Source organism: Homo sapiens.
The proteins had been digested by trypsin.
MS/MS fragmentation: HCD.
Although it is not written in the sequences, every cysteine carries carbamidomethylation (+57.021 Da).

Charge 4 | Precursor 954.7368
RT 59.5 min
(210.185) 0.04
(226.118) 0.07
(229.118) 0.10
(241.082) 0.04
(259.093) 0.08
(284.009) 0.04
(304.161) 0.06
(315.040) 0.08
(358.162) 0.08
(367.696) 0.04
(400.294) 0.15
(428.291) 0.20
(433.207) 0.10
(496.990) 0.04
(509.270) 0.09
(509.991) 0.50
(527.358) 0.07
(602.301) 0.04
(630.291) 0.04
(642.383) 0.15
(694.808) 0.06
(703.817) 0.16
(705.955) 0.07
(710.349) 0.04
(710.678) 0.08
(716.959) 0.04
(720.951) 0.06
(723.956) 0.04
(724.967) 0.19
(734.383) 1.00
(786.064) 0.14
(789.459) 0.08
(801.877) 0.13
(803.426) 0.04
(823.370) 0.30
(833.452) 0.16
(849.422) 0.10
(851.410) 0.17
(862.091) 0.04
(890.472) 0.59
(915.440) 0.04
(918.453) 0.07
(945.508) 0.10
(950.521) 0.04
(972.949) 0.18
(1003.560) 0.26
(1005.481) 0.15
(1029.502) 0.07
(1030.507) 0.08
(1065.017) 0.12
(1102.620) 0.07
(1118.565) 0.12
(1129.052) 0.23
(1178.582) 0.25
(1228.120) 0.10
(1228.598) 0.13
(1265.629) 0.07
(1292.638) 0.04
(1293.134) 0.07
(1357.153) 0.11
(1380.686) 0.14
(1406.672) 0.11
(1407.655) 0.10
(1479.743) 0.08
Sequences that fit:
#1 HDLHVTSQQGSSEPVVQDLAQVVEEVIGVPQSFQK picked at isotope +1 (very likely, 90%)
PTMs: none; Molecular formula: C166H264N46O57; Matched intensity: 59%; Source protein: BAG family molecular chaperone regulator 1 (BAG1, Q99933); Taxon: Homo sapiens; Observed mass: 3814.918 Da (M+1 peak)
Marked peaks:
int PQ 226.118
int DL 229.118
int EE-H2O 241.082
int EE 259.093
int VEE 358.162
y6²⁺ 367.696
y4 509.270
b5 602.301
b12-H2O²⁺ 630.291
b13-H2O²⁺ 694.808
b13²⁺ 703.817
b20³⁺ 710.349
b20³⁺ 13C 710.678
y6 734.383
b22³⁺ 786.064
b15²⁺ 801.877
y7 833.452
b16²⁺ 851.410
b24³⁺ 862.091
y8 890.472
b17²⁺ 915.440
b8 918.453
b18²⁺ 972.949
y9 1003.560
b19²⁺ 1029.502
b20²⁺ 1065.017
y10 1102.620
b21²⁺ 1129.052
b22²⁺ 1178.582
b23²⁺ 1228.120
b24²⁺ 1292.638
b24²⁺ 13C 1293.134
b25²⁺ 1357.153
b26²⁺ 1406.672